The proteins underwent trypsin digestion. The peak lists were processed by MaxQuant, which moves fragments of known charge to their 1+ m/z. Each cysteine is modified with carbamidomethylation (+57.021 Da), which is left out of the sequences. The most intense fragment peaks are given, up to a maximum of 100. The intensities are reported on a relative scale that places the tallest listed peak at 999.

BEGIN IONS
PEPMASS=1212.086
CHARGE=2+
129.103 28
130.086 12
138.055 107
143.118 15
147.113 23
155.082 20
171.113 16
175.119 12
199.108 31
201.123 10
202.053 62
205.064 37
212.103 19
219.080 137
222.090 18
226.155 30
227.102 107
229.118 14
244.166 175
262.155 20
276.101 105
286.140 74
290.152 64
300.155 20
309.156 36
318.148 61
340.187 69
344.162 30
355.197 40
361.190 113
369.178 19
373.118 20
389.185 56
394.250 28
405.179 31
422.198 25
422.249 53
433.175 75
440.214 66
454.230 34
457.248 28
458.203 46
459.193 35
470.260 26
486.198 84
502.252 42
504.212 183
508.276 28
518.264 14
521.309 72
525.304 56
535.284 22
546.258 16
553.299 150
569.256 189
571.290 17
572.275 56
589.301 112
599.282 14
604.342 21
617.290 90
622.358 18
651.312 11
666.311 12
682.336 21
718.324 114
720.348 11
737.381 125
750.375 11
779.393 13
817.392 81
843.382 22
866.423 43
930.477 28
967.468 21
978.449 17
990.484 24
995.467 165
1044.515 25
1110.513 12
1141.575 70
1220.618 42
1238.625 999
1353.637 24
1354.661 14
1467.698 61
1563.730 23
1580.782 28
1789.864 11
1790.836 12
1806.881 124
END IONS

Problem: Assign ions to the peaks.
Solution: 147.113: y1 +K | 244.166: y2 +P | 502.252: y4 +EE | 718.324: y6 +TD | 817.392: y7 +V | 930.477: y8 +I | 1044.515: y9 +N | 1141.575: y10 +P | 1238.625: y11 +P | 1467.698: y13 +ND | 1580.782: y14 +I | 219.080: b2 +AM(ox) | 276.101: b3 +G | 389.185: b4 +I | 504.212: b5 +D | 617.290: b6 +L | 1806.881: b17 | 129.103: y1-H2O | 130.086: y1-NH3 | 226.155: y2-H2O | 355.197: y3-H2O | 1220.618: y11-H2O | 155.082: b2-CH4SO | 212.103: b3-CH4SO | 440.214: b5-CH4SO | 486.198: b5-H2O | 553.299: b6-CH4SO | 599.282: b6-H2O | 779.393: b8-CH4SO | 1789.864: b17-NH3 | 361.190: a4 | 589.301: a6 | 143.118: int GI-CO | 171.113: int GI | 199.108: int PE-CO | 201.123: int VT | 205.064: int M(ox)G | 227.102: int PE | 229.118: int ID | 286.140: int GID | 309.156: int PPN | 318.148: int M(ox)GI | 340.187: int LPE | 433.175: int M(ox)GID | 454.230: int PEIN | 521.309: int PPNIV | 525.304: int PNIVT | 569.256: int PEIND | 622.358: int PPNIVT | 666.311: int PEINDP

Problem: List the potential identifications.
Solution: {"AM(ox)GIDLPEINDPPNIVTDEEPK": 0.99}